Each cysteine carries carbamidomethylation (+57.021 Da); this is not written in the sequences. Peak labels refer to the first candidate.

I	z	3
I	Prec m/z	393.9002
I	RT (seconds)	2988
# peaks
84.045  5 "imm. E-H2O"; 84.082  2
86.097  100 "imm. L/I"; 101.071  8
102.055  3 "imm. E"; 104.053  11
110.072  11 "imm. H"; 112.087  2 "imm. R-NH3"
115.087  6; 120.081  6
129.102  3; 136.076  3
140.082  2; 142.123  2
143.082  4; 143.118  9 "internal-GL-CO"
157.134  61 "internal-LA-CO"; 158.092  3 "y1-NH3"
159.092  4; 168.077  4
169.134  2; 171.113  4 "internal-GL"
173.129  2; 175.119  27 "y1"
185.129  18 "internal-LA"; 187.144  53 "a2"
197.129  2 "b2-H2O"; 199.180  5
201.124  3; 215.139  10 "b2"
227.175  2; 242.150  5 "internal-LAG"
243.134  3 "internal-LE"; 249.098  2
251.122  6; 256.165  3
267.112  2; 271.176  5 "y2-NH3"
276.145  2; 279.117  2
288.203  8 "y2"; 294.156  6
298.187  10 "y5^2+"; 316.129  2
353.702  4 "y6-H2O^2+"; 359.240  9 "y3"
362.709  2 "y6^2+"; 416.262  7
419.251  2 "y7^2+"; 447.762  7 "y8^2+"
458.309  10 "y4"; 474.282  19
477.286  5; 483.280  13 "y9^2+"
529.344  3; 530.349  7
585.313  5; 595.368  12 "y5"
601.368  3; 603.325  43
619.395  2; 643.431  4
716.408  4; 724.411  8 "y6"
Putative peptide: TLAGLEHVALR
Estimated confidence: confident, 99%
Alternatives: n/a
Chemical formula: C52H90N16O15
Precursor mass error: +1.4 ppm
Matched intensity: 68%
Bonds covered: 9 of 10
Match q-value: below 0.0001
Protein match: Polyketide synthase (MXAN_3938, Q1D5F5)
Location: 336-346
Protein's organism: Myxococcus xanthus
Observed mass: 1178.679 Da

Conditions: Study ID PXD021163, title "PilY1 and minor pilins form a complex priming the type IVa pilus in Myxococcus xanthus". Organism: Myxococcus xanthus DK 1622. Sample conditions: strain: DK1622 derivative. enzyme=trypsin. The data come from Q Exactive.